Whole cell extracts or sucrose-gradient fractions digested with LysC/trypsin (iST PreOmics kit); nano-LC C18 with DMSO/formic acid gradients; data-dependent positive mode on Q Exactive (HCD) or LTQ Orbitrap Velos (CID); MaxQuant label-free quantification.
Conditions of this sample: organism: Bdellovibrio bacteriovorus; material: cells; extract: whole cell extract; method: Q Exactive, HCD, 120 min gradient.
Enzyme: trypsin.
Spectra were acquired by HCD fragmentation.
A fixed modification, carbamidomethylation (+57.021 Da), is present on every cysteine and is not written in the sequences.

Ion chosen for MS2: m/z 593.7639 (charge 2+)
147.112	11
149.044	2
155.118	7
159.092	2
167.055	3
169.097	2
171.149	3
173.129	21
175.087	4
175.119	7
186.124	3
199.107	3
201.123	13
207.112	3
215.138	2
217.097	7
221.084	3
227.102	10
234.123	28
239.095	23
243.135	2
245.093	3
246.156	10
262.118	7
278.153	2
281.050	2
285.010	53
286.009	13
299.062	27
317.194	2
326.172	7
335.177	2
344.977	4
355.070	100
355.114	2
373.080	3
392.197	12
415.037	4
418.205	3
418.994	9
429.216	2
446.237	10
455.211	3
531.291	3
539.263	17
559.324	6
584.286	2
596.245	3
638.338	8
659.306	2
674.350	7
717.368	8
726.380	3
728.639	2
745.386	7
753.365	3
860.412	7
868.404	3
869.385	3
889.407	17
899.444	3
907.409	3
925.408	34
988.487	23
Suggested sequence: NFGDDVFGGMK (near certain)
PTMs: none | Theoretical neutral mass: 1185.5125 Da | Mass error: +0.7 ppm | Bonds covered: 9 of 10 | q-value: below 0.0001 | From protein: Uncharacterized protein (B9G79_09785, A0A1Z3N8T5) | Protein positions: 355-365 | Protein's organism: Bdellovibrio bacteriovorus
Peak labels: y9 925.408, a2 234.123, y5 539.263, y4 392.197, y1 147.112, y6 638.338, b2 262.118, y7 753.365, y8 868.404, y9-18 907.409, b2-17 245.093, y2 278.153, y3 335.177